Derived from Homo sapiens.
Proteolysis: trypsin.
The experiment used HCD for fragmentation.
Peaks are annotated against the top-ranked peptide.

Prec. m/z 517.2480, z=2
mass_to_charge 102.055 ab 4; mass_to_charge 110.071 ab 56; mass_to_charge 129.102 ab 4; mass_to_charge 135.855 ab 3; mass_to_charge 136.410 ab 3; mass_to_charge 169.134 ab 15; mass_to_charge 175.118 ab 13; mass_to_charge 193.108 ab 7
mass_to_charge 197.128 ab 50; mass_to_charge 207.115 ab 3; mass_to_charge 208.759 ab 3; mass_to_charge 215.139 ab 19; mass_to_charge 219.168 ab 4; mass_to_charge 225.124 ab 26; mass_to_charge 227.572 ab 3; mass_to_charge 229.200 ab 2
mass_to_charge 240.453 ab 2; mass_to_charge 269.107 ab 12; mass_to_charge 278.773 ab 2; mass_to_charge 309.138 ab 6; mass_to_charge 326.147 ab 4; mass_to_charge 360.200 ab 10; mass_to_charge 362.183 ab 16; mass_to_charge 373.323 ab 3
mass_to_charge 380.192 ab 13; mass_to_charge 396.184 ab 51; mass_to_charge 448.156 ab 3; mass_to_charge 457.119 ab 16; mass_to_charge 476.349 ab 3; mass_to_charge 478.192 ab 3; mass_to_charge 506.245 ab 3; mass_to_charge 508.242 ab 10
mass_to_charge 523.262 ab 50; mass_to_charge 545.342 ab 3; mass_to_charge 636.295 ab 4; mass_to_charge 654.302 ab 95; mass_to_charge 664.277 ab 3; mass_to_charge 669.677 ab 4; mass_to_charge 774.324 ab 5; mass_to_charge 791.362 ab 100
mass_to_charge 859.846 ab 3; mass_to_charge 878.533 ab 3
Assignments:
* 175.118 = y1 +R
* 360.200 = y3 +AN
* 523.262 = y4 +Y
* 654.302 = y5 +M
* 791.362 = y6 +H
* 396.184 = y6++
* 380.192 = b3 +[Acetyl]-SLH
* 225.124 = b2-H2O
* 362.183 = b3-H2O
* 102.055 = a1
* 215.139 = a2
* 508.242 = precursor-H2O++
* 269.107 = int. HM
* 110.071 = immonium H
Call: [Acetyl]-SLHMYANR
Conf.: almost certain
Modifications: acetylation on the N-terminus; Elemental formula: C44H68N14O13S; Theoretical neutral mass: 1032.4811 Da; Matched intensity: 74%; Cleavages seen: 5 of 7; Order taken from the database: S1-L2, A6-N7